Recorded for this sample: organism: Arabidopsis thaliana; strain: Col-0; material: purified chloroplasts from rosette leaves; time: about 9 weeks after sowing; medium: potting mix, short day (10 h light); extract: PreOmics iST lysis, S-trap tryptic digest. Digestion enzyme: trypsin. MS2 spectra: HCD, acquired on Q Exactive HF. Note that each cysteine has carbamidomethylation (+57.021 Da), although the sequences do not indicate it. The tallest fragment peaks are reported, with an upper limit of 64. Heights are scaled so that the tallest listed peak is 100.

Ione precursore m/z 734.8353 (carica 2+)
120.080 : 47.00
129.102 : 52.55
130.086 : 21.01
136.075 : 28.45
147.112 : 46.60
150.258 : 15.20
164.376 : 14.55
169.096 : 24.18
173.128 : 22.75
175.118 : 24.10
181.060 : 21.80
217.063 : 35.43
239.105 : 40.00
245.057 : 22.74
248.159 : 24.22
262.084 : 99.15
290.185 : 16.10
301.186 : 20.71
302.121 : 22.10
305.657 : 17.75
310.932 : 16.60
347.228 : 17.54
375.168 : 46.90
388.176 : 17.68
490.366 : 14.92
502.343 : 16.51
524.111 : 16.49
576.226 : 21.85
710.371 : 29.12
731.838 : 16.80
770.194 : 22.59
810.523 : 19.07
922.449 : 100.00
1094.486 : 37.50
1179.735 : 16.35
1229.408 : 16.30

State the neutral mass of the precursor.
Taking the proton mass 1.00728 off the m/z and then multiplying by 2 gives 1467.656 Da.

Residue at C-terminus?
Lysine [K].

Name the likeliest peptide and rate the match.
M(+15.99)NLGDPDFTDVTK [very strong]

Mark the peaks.
y1 at 147.112, y2 at 248.159, y3 at 347.228, y6 at 710.371, y8 at 922.449, y10 at 1094.486, b2 at 262.084, b3 at 375.168, y1-H2O at 129.102, y1-NH3 at 130.086, b2-NH3 at 245.057, int(PDFTD) at 576.226, Imm-F at 120.080

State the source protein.
Glutathione hydrolase 1 (GGT1, Q8VYW6, Arabidopsis thaliana), residues 315 to 327; it is shared, with other genes numbering 3.

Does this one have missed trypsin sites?
None present.

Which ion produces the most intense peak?
Ion y8 is the peak at m/z 922.449: the last 8 residues (PDFTDVTK), charge 1+.

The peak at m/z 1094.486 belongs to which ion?
At m/z 1094.486: y10, corresponding to the last 10 residues (GDPDFTDVTK), charge 1+.